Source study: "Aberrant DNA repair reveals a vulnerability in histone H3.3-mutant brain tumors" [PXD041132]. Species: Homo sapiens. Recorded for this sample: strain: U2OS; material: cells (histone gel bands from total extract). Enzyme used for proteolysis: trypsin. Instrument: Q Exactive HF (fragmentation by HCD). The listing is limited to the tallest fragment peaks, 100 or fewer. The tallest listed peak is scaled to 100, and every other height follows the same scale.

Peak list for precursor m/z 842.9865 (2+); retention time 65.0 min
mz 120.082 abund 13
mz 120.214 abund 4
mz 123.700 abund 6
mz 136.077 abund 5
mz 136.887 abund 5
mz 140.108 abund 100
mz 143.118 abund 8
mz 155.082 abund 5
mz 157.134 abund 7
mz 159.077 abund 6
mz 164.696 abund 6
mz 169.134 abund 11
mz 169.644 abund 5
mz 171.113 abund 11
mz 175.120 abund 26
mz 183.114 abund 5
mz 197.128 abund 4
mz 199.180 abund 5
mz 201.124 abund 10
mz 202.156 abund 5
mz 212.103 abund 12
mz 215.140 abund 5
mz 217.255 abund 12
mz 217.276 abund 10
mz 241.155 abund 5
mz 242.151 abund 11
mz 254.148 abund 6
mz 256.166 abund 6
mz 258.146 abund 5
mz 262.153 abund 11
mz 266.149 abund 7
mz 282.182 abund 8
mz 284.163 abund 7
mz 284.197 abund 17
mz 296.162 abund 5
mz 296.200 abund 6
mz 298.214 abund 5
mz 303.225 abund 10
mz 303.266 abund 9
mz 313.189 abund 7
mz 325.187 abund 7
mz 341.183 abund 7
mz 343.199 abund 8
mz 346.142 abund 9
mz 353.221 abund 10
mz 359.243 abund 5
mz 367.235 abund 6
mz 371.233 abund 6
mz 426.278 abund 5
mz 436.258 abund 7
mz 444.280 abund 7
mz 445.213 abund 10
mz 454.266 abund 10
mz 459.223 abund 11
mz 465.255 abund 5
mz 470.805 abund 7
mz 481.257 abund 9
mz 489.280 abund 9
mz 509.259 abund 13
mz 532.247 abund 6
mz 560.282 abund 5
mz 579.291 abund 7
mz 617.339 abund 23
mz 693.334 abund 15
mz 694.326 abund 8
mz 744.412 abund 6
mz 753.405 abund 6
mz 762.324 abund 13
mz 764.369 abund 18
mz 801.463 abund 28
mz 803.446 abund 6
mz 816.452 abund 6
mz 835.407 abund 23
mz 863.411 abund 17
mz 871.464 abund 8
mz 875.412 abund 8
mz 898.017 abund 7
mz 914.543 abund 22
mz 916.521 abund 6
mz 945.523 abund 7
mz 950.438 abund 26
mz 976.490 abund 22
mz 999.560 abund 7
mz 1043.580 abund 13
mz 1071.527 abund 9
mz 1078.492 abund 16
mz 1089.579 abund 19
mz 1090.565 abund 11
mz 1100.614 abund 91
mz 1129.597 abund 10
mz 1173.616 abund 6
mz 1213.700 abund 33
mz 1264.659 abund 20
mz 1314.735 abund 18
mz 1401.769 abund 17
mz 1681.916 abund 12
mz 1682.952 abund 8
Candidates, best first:
#1 LGLSTLGELK[Propionyl]QNLSR: probable
Modifications: propionylation on K10
Elemental formula: C73H129N21O24
Theoretical neutral mass: 1683.9519 Da
Mass error: +3.9 ppm
Bond coverage: 12 of 14
Source protein: Tumor protein D54 (TPD52L2, O43399)
Location: 81-95
Observed mass: 1683.958 Da
Ions assigned: 175.12 = y1 | 262.15 = y2 | 489.28 = y4 | 617.34 = y5 | 801.46 = y6 | 914.54 = y7 | 1043.58 = y8 | 1100.61 = y9 | 1213.70 = y10 | 1314.74 = y11 | 1401.77 = y12 | 171.11 = b2 | 284.20 = b3 | 371.23 = b4 | 353.22 = b4-18 | 454.27 = b5-18 | 753.41 = b8-18 | 143.12 = a2 | 258.15 = internal-GLS